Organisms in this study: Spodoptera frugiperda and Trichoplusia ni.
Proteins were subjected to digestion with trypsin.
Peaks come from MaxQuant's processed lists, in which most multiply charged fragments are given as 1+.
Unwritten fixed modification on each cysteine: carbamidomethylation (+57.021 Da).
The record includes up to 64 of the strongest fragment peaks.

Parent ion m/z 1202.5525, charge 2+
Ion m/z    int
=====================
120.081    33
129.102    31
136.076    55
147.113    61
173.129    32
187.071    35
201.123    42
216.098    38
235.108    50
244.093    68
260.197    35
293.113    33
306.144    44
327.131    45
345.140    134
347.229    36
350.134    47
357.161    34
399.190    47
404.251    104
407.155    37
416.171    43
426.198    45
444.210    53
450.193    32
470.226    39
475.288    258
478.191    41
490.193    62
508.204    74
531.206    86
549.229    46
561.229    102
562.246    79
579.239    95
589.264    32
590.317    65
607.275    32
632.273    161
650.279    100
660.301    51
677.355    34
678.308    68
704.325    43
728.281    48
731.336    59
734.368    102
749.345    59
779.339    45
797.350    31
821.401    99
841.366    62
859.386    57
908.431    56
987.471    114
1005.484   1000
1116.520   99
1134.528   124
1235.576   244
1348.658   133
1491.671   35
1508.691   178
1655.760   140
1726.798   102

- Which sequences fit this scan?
  VTGGEYAAFCLTEPSSGSDAGSIK (0.99)

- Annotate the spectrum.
  120.081 [immonium F] | 129.102 [y1-H2O] | 136.076 [immonium Y] | 147.113 [y1] | 173.129 [a2] | 187.071 [int. GE] | 201.123 [b2] | 216.098 [int. TGG] | 235.108 [int. YA] | 244.093 [int. GGE] | 260.197 [y2] | 293.113 [int. EY] | 306.144 [int. YAA] | 345.140 [int. TGGE] | 347.229 [y3] | 350.134 [int. GEY] | 404.251 [y4] | 407.155 [int. GGEY] | 426.198 [b5-H2O] | 444.210 [b5] | 475.288 [y5] | 531.206 [int. PSSGSD] | 589.264 [b6-H2O] | 590.317 [y6] | 607.275 [b6] | 660.301 [b7-H2O] | 678.308 [b7] | 731.336 [b8-H2O] | 734.368 [y8] | 749.345 [b8] | 821.401 [y9] | 908.431 [y10] | 987.471 [y11-H2O] | 1005.484 [y11] | 1116.520 [y12-H2O] | 1134.528 [y12] | 1235.576 [y13] | 1348.658 [y14] | 1491.671 [y15-NH3] | 1508.691 [y15] | 1655.760 [y16] | 1726.798 [y17]

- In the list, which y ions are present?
  y1, y2, y3, y4, y5, y6, y8, y9, y10, y11, y12, y13, y14, y15, y16 and y17.

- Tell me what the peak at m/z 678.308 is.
  The m/z 678.308 peak is b7, meaning the first 7 residues (VTGGEYA), charge 1+.

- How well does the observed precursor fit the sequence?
  Taking 1202.5523 as the calculated m/z, the error equals +0.2 ppm.